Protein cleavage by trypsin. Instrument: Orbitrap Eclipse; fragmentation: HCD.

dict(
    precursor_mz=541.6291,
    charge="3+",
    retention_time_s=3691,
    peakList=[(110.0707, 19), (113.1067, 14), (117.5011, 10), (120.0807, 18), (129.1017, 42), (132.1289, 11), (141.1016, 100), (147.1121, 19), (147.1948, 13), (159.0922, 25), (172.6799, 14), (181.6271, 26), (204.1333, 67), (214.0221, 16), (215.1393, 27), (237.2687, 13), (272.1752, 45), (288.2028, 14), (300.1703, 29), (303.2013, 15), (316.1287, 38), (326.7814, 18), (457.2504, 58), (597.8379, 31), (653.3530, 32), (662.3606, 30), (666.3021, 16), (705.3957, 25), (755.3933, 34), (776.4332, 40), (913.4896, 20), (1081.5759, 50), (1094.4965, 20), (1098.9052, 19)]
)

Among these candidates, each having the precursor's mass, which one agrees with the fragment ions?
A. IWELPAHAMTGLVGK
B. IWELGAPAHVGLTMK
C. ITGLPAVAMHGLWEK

A (IWELPAHAMTGLVGK). For the b and y ions, the match counts are 12 for A, 6 for B and 3 for C.

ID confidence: very strong
Peak assignments:
204.1333	y2
457.2504	y9^2+
1081.5759	y11
272.1752	a2
129.1017	y1-18
776.4332	y8
316.1287	internal WE
755.3933	y14^2+
653.3530	y13-18^2+
597.8379	y12^2+
662.3606	y13^2+
300.1703	b2
705.3957	y7
159.0922	immonium W
913.4896	y9
110.0707	immonium H
147.1121	y1
303.2013	y3